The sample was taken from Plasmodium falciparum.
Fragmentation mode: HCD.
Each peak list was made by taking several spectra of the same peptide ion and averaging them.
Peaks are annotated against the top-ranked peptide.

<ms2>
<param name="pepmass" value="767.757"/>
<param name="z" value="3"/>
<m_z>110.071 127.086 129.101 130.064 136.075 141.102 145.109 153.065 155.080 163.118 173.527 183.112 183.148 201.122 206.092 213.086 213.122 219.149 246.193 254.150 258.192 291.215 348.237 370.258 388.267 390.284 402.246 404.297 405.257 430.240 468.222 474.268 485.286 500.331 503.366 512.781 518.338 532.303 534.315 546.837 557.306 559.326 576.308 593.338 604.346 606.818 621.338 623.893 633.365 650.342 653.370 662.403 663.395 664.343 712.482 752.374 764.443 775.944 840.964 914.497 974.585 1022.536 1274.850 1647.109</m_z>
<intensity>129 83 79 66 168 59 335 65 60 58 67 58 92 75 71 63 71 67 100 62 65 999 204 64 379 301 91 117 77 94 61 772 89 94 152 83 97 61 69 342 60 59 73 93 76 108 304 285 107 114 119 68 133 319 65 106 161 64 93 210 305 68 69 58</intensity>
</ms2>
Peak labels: 145.109 = whole tag | 258.192 = b1 | 291.215 = y1 | 370.258 = internal K[iTRAQ4plex]P | 390.284 = y2 | 402.246 = internal EK[iTRAQ4plex] | 474.268 = b3 | 503.366 = y3 | 576.308 = internal SSEK[iTRAQ4plex] | 593.338 = a4 | 621.338 = b4 | 623.893 = y8 2+ | 663.395 = y4 | 664.343 = b9 2+ | 752.374 = b5 | 764.443 = y5 | 840.964 = y12 2+ | 914.497 = y13 2+ | 974.585 = y7 | 1022.536 = y15 2+
Candidates, best first:
1) [iTRAQ4plex]-LTDFMSSEK[iTRAQ4plex]PLTC[Carbamidomethyl]LVK[iTRAQ4plex]: secure, 99%
Mods: an iTRAQ 4-plex tag on the N-terminus, an iTRAQ 4-plex tag on K9, carbamidomethylation on C13 and an iTRAQ 4-plex tag on K16
Formula: C94[13C]9H173N22[15N]3O29S2
Theoretical neutral mass: 2300.2485 Da
Intensity explained: 54%
Cleavages seen: 11 of 15